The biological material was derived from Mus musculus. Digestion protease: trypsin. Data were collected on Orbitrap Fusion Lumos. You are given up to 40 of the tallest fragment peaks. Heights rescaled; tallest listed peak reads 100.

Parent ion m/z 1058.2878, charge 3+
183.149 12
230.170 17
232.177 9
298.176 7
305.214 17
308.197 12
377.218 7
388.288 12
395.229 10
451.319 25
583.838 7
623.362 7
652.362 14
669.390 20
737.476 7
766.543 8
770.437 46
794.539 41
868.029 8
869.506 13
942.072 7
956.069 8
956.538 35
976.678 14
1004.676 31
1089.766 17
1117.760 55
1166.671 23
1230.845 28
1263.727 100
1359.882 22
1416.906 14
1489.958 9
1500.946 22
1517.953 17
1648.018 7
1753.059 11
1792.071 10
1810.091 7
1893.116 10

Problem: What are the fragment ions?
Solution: 451.319 (y1 +K[TMTpro]), 669.390 (y2 +W[Dioxidation]), 770.437 (y3 +T), 869.506 (y4 +V), 956.538 (y5 +S), 1166.671 (y7 +PI), 583.838 (y7++), 1263.727 (y8 +P), 794.539 (b2 +[TMTpro]-GK[TMTpro]), 1004.676 (b4 +PL), 1117.760 (b5 +I), 1230.845 (b6 +L), 1359.882 (b7 +E), 1416.906 (b8 +G), 1517.953 (b9 +T), 652.362 (y2-NH3), 623.362 (y8-H2O++), 766.543 (a2), 976.678 (a4), 1089.766 (a5), 1489.958 (a9), 298.176 (PIS internal), 308.197 (PPI internal), 395.229 (PPIS internal), 305.214 (cleaved tag)

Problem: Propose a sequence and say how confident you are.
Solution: [TMTpro]-GK[TMTpro]PLILEGTFSGTPPISVTW[Dioxidation]K[TMTpro]
Estimated confidence: 0.90

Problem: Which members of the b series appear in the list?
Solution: b2, b4, b5, b6, b7, b8 and b9.

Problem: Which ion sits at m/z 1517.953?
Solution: Ion: b9. m/z: 1517.953. Corresponds to the first 9 residues (GKPLILEGT), charge 1+.

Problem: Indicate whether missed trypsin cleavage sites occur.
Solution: No missed cleavages.

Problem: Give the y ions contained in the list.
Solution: y1, y2, y3, y4, y5, y7 and y8.